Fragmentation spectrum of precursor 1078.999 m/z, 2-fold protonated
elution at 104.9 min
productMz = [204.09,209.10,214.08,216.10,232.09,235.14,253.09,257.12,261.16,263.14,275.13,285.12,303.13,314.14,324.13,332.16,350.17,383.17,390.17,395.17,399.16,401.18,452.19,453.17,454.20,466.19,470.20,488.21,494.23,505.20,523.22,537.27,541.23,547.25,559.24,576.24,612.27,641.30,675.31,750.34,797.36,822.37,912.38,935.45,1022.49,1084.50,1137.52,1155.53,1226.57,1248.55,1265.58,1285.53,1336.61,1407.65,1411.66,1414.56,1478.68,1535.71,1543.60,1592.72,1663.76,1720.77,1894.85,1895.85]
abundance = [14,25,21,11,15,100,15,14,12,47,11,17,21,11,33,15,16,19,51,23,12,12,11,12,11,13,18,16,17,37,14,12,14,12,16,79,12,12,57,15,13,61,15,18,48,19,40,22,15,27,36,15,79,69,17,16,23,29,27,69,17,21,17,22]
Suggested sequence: YVSSGAGGAAAQDSLFVADHAY (prob. 99%)
Calculated mass: 2155.9811 Da; Matched intensity: 73%; Backbone bonds with an ion: 18 of 21; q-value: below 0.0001; Source protein: Fructose-bisphosphate aldolase (ALDOA, A0A671VEZ0); Observed mass: 2155.983 Da
Fragment annotation: a(2) = 235.14, y(12) = 1336.61, y(5) = 576.24, y(13) = 1407.65, y(16) = 1592.72, y(7) = 822.37, y(6) = 675.31, y(3) = 390.17, y(9) = 1022.49, b(2) = 263.14, y(10) = 1137.52, y(4) = 505.20, y(11) = 1265.58, int ADH = 324.13, y(15) = 1535.71, y(11)-NH3 = 1248.55, int HA = 209.10, int ADHA = 395.17, y(14) = 1478.68, y(20) isotope = 1895.85, int SSGA = 303.13, y(18) = 1720.77, int SSG-H2O = 214.08, y(8) = 935.45, y(20) = 1894.85, y(17) = 1663.76, b(3) = 350.17, int DH = 253.09, int SSG = 232.09, b(3)-H2O = 332.16, b(9) = 750.34, int AGGA = 257.12, b(6)-H2O = 547.25, int LF = 261.16, int SGA = 216.10

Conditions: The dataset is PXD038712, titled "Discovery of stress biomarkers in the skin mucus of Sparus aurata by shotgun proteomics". The origin of the sample is Sparus aurata. Experimental condition: material: skin mucus; treatment: hypoxia. Enzyme used for proteolysis: trypsin. Instrument: Q Exactive.